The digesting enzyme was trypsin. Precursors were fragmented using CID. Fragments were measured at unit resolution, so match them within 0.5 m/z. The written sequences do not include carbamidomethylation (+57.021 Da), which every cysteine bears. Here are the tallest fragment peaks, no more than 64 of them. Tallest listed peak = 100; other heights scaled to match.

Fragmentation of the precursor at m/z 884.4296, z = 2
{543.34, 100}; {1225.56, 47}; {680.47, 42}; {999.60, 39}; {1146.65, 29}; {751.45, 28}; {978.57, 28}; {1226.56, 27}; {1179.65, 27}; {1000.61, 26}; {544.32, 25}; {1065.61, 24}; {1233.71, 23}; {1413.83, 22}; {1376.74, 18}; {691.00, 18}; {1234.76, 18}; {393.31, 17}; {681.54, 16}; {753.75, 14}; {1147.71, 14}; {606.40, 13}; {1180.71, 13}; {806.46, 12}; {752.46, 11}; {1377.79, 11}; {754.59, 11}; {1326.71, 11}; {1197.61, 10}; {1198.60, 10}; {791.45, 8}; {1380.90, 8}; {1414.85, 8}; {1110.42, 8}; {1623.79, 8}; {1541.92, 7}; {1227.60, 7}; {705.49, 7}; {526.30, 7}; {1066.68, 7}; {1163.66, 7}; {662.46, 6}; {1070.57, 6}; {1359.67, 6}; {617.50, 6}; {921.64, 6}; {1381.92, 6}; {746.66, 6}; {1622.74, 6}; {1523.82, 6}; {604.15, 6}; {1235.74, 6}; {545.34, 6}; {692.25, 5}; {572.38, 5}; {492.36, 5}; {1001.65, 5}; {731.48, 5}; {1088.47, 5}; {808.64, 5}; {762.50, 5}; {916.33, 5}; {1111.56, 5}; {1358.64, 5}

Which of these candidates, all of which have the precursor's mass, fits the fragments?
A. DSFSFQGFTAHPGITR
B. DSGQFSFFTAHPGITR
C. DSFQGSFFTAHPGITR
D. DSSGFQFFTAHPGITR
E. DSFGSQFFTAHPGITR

B - DSGQFSFFTAHPGITR.

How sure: 99%
Peaks accounted for:
543.34 y_5+
680.47 y_6+
751.45 y_7+
999.60 y_9+
1146.65 y_10+
1233.71 y_11+
617.50 y_11++
1380.90 y_12+
691.00 y_12++
916.33 b_8+
1088.47 b_10+
1225.56 b_11+
526.30 y_5-NH3+
662.46 y_6-H2O+
1070.57 b_10-H2O+
1197.61 a_11+
544.32 y_5+ iso1
681.54 y_6+ iso1
752.46 y_7+ iso1
1000.61 y_9+ iso1
1147.71 y_10+ iso1
1226.56 b_11+ iso1
1234.76 y_11+ iso1
1381.92 y_12+ iso1